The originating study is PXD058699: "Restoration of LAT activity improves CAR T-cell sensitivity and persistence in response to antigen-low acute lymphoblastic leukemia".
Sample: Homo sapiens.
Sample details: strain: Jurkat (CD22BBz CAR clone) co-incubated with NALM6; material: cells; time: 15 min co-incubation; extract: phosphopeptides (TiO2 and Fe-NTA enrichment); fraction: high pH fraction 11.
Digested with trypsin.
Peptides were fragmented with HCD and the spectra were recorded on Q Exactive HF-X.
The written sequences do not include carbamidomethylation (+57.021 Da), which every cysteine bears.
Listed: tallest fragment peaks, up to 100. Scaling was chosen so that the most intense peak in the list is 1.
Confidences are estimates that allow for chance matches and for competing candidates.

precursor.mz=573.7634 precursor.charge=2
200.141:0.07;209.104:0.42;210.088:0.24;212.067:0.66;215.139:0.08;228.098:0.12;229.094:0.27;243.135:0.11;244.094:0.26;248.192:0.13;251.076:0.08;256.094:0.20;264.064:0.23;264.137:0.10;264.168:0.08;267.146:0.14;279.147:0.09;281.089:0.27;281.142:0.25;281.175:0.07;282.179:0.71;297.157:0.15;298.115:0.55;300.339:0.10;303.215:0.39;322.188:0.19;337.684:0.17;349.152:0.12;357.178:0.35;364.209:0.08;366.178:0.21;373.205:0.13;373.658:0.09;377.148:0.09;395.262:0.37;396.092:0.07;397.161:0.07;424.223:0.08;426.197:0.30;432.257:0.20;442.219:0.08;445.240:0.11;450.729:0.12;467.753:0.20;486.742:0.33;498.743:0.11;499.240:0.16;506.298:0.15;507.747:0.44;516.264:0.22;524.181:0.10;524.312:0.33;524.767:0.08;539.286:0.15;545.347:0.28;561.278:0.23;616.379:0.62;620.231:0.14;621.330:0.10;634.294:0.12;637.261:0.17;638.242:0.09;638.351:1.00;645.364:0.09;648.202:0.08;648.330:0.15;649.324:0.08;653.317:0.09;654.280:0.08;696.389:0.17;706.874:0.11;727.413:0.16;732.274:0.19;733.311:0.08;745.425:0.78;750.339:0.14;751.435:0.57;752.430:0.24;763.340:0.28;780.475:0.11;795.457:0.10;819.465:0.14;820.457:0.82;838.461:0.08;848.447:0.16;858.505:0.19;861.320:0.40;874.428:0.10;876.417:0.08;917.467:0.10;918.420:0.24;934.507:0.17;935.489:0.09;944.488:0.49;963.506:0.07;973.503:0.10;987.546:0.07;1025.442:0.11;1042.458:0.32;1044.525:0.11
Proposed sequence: NNS(+79.97)LNELMK(+4.03)
Assignment confidence: high
Mods: phosphorylation on S3 and a SILAC label on K9; Monoisotopic mass: 1145.5090 Da; Intensity explained: 31%; Bonds covered: 6 of 8; Protein match: Protein strawberry notch homolog 1 (SBNO1, A3KN83); Position in protein: 160-168; Observed mass: 1145.512 Da; Residues whose order the peaks leave open: M8-K9
Explained peaks:
* 282.179 = y2
* 395.262 = y3
* 524.312 = y4
* 638.351 = y5
* 751.435 = y6
* 229.094 = b2
* 396.092 = b3
* 264.168 = y2-H2O
* 506.298 = y4-H2O
* 621.330 = y5-NH3
* 820.457 = y7-H3PO4
* 934.507 = y8-H3PO4
* 467.753 = y8-H3PO4++
* 212.067 = b2-NH3
* 298.115 = b3-H3PO4
* 654.280 = b6-H3PO4
* 357.178 = int LNE
* 524.181 = int S(+79.97)LNE